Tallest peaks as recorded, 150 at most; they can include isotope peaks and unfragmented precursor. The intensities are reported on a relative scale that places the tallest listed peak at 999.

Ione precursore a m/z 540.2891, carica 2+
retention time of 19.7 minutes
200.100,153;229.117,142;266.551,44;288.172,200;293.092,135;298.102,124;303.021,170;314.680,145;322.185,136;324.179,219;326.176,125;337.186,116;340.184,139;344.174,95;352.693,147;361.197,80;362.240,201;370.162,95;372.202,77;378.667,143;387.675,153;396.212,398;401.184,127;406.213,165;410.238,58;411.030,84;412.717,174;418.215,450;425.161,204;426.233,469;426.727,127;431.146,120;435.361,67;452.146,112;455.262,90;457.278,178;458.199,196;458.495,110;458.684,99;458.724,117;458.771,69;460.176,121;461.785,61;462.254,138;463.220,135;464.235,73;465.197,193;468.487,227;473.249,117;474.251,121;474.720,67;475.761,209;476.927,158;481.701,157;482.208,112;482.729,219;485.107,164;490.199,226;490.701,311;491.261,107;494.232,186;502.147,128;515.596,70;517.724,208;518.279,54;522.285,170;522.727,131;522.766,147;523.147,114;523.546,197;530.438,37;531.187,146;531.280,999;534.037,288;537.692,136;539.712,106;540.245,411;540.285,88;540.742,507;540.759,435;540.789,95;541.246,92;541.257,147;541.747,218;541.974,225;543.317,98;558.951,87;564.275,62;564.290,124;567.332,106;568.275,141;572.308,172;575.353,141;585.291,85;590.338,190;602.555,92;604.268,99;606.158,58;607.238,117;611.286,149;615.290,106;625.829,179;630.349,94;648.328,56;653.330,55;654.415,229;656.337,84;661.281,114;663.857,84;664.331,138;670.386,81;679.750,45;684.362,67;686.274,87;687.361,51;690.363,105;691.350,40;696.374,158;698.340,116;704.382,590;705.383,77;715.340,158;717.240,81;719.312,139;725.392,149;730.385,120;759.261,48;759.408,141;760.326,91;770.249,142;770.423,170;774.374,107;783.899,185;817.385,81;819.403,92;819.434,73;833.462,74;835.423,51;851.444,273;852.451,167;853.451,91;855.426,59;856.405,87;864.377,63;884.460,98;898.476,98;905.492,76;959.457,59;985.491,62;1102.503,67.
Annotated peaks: y2 at 361.197, y4 at 590.338, y5++ at 324.179, y6 at 704.382, y6++ at 352.693, y7 at 851.444, y7++ at 426.233, y8++ at 475.761, b2 at 229.117, y2-NH3 at 344.174, y6-NH3 at 687.361, prec-H2O++ at 531.280, prec++ at 540.285, internal GKTW at 473.249, prec++ isotope at 540.789, y6 isotope at 705.383, y7 isotope at 852.451, y7 2nd isotope at 853.451
Potential peptides: {"EVFGGKTWR": "very likely"}
Modified residues: none; Chemical formula: C50H74N14O13; Calculated mass: 1078.5560 Da; Bonds covered: 6 of 8; Source protein: Late embryogenesis abundant protein At3g53040-like (LOC101494467, A0A1S2Y0W2); Taxon: Cicer arietinum; Neutral mass: 1078.564 Da

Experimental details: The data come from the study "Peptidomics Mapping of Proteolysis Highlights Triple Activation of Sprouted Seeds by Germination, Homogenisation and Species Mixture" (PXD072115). The study examines how germination, homogenisation of sprouts and co-incubation of homogenates from different species enhance proteolysis of seed proteins. Peptides released from chickpea, lentil, mung bean and broccoli were profiled in soaked seeds, sprouted seeds, and homogenised sprouts incubated alone or mixed with other species. The peptides were measured on timsTOF Pro.